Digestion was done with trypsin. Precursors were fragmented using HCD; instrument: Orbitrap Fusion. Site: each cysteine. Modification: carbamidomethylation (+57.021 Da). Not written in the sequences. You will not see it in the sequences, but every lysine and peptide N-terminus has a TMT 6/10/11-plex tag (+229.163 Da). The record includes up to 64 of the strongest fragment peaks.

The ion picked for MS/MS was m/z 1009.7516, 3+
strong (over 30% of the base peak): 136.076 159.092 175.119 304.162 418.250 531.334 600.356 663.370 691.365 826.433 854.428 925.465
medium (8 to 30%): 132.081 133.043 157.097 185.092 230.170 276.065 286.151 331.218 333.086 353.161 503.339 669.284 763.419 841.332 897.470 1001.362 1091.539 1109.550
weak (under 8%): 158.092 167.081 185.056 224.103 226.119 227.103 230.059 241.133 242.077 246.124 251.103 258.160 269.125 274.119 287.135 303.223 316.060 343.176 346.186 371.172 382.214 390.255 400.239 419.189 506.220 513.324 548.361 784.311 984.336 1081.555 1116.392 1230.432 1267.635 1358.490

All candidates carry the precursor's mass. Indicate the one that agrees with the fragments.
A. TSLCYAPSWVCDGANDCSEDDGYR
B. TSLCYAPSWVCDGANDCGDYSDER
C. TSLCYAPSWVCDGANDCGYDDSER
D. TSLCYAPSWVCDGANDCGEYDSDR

B, i.e. TSLCYAPSWVCDGANDCGDYSDER. Ion types: b and y; matched: 13 for A, 18 for B, 16 for C and 14 for D.

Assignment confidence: 99%
Annotation:
b4 691.365
y2 304.162
Imm-W 159.092
b6 925.465
b5 854.428
b3 531.334
Imm-Y 136.076
a5 826.433
a4 663.370
y1 175.119
b2 418.250
y5 669.284
CDG internal 333.086
tag ion 230.170
y8 1001.362
a3 503.339
a6 897.470
b1 331.218
b8-H2O 1091.539
PSW-H2O internal 353.161
CD internal 276.065
b8 1109.550
Imm-C(cam) 133.043
y7 841.332
PS-CO internal 157.097
y2-H2O 286.151
PS internal 185.092
y12 1358.490
PSW internal 371.172
y4 506.220
y2-NH3 287.135
b3-H2O 513.324
y3 419.189
y1-NH3 158.092
a8 1081.555
a2 390.255
y10 1230.432
b2-H2O 400.239
SW internal 274.119
y9 1116.392
SW-CO internal 246.124
PS-H2O internal 167.081
y6 784.311
a1 303.223
y8-NH3 984.336
YS internal 251.103